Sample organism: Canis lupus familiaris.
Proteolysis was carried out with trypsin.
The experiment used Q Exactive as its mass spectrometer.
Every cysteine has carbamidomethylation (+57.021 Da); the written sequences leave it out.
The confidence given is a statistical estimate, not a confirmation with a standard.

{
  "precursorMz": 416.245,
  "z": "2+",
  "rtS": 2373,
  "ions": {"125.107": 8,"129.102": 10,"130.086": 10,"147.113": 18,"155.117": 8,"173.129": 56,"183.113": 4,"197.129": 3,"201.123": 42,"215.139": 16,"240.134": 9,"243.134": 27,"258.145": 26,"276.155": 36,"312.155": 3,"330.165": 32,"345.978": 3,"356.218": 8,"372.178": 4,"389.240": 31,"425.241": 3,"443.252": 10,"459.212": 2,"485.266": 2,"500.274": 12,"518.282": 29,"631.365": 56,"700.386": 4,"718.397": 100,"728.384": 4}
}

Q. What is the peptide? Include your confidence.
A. ISELLEK
Conf.: high, 99%
Close rivals: none

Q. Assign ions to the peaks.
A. y1-H2O at 129.102, y1-NH3 at 130.086, y1 at 147.113, a2 at 173.129, b2-H2O at 183.113, b2 at 201.123, int. EL-CO at 215.139, int. EL at 243.134, y2-H2O at 258.145, y2 at 276.155, b3-H2O at 312.155, b3 at 330.165, int. ELL at 356.218, y3 at 389.240, b4-H2O at 425.241, b4 at 443.252, y5 at 631.365, y6-H2O at 700.386, y6 at 718.397